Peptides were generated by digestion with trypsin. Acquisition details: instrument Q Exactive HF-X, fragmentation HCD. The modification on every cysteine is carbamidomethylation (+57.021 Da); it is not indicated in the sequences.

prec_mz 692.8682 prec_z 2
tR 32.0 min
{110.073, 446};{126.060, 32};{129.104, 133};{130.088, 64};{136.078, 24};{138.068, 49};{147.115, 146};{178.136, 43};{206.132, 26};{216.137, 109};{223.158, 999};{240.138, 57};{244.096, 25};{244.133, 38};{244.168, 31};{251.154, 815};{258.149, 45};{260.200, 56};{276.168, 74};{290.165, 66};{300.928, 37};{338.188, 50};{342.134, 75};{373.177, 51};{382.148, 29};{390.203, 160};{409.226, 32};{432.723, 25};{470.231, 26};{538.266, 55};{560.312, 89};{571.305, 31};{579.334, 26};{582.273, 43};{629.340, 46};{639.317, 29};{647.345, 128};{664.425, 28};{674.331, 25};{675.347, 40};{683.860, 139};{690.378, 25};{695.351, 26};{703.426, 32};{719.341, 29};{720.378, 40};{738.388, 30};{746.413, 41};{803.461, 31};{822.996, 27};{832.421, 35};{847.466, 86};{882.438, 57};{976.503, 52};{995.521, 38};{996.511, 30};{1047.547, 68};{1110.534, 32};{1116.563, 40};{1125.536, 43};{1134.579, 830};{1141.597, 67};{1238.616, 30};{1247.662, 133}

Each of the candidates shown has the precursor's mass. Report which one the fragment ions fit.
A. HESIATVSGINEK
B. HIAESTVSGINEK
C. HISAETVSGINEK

Answer: C
For the b and y ions, the match counts are 13 for A, 15 for B and 19 for C.

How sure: 99%
Marked peaks: 147.115 y1, 390.203 y3, 560.312 y5, 647.345 y6, 746.413 y7, 847.466 y8, 976.503 y9, 1047.547 y10, 1134.579 y11, 1247.662 y12, 251.154 b2, 338.188 b3, 409.226 b4, 538.266 b5, 639.317 b6, 738.388 b7, 882.438 b9, 995.521 b10, 1238.616 b12, 129.104 y1-H2O, 130.088 y1-NH3, 258.149 y2-H2O, 373.177 y3-NH3, 629.340 y6-H2O, 1116.563 y11-H2O, 720.378 b7-H2O, 432.723 b9-H2O^2, 223.158 a2, 683.860 precursor-H2O^2, 244.096 int(NE), 244.133 int(VSG), 110.073 H immonium